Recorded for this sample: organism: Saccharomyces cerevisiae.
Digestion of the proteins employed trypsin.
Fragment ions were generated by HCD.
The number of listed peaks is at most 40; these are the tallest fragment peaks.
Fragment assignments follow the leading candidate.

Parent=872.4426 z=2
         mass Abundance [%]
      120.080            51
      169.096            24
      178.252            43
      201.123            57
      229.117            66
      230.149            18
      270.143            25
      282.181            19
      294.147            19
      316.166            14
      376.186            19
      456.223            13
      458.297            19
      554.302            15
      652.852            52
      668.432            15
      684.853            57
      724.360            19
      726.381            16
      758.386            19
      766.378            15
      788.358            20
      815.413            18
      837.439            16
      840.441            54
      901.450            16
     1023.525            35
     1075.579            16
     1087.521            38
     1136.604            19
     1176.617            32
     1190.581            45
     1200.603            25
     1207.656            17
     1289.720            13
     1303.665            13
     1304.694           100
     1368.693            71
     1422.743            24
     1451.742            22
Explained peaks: 120.080 is Imm-F, 169.096 is internal-PA, 201.123 is a2, 229.117 is b2, 230.149 is y2-CH4SO, 282.181 is internal-PAL, 294.147 is y2, 316.166 is internal-FPA, 376.186 is b3, 554.302 is y4, 652.852 is y11-CH4SO++, 684.853 is y11++, 724.360 is y6-CH4SO, 726.381 is y12-CH4SO++, 758.386 is y12++, 788.358 is y6, 840.441 is p-CH4SO++, 901.450 is y7, 1023.525 is y8-CH4SO, 1087.521 is y8, 1136.604 is y9-CH4SO, 1190.581 is b10, 1200.603 is y9, 1303.665 is b11, 1304.694 is y11-CH4SO, 1368.693 is y11
Candidates:
1. DLFPALWIPDLFM(ox)K with a sodium ion in place of a proton (+21.982 Da); the site is not settled [highly likely]